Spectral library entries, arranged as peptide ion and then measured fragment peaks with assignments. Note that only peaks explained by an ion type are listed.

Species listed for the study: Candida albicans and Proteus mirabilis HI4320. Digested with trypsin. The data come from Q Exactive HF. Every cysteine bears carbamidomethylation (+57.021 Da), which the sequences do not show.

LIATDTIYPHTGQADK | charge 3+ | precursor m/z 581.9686
129.102 34 y1-H2O
130.086 17 y1-NH3
136.076 33 imm Y
147.112 24 y1
199.181 100 a2
227.175 32 b2
262.140 6 y2
298.212 25 b3
300.118 12 int TDT-H2O
318.130 8 int TDT
389.166 18 int ATDT
518.255 14 y5
619.301 18 y6
756.362 14 y7
835.404 8 y8-H2O
853.410 36 y8
1016.475 8 y9
Probability correct: 0.99

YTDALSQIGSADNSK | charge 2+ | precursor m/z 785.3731
129.103 14 y1-H2O
130.087 6 y1-NH3
136.076 100 imm Y
147.113 12 y1
157.135 4 int AL-CO
159.077 4 int SA
171.113 4 int IG
185.129 4 int AL
187.071 7 int DA
198.088 3 int SQ-H2O
201.124 3 int LS
202.084 4 int NS
216.098 14 int SQ
217.083 15 int TD
234.145 15 y2
237.124 23 a2
242.150 3 int QI
247.108 14 b2-H2O
265.118 18 b2
270.108 4 int TDA-H2O
288.119 33 int TDA
300.156 7 int DAL
317.108 3 int DNS
329.182 4 int LSQ
331.124 4 int GSAD
331.163 8 y3-NH3
348.188 27 y3
362.135 28 b3-H2O
380.145 44 b3
401.205 7 int TDAL
423.190 10 a4
446.185 6 y4-NH3
451.182 18 b4
463.213 14 y4
534.255 14 y5
621.284 12 y6
660.294 6 y7-H2O
678.306 58 y7
791.392 25 y8
902.419 8 y9-NH3
988.466 4 y10-H2O
989.456 4 y10-NH3
1006.478 34 y10
1102.526 4 y11-NH3
1119.570 6 y11
Probability correct: 0.99

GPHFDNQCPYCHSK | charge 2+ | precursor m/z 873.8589
120.081 8 imm F
127.087 21 a2
129.102 44 y1-H2O
130.086 9 y1-NH3
133.043 8 imm C(cam)
147.112 9 y1
155.081 7 b2
207.125 8 int PH-CO
216.134 6 y2-H2O
225.098 18 int HS
233.128 10 int PY-CO
234.145 18 y2
235.119 19 int PH
243.109 10 int NQ
257.139 21 int HF-CO
261.123 8 int PY
270.102 9 int CH-CO
274.129 100 b3-H2O
285.133 26 int HF
292.140 68 b3
298.097 22 int CH
353.191 16 y3-H2O
371.203 34 y3
385.128 7 int CHS
400.162 10 int HFD
411.215 19 a4
421.152 17 int CPY
439.209 9 b4
513.219 7 y4-H2O
531.232 30 y4
554.236 11 b5
558.216 7 int PYCH
645.241 8 int PYCHS
668.278 6 b6
773.343 14 y6-H2O
779.309 11 b7-NH3
791.345 40 y6
796.339 8 b7
939.337 8 b8-NH3
951.387 9 y7
956.372 11 b8
1062.419 8 y8-NH3
1193.478 7 y9
1194.474 7 y9 iso1
1308.505 12 y10
1455.575 10 y11
Probability correct: 0.99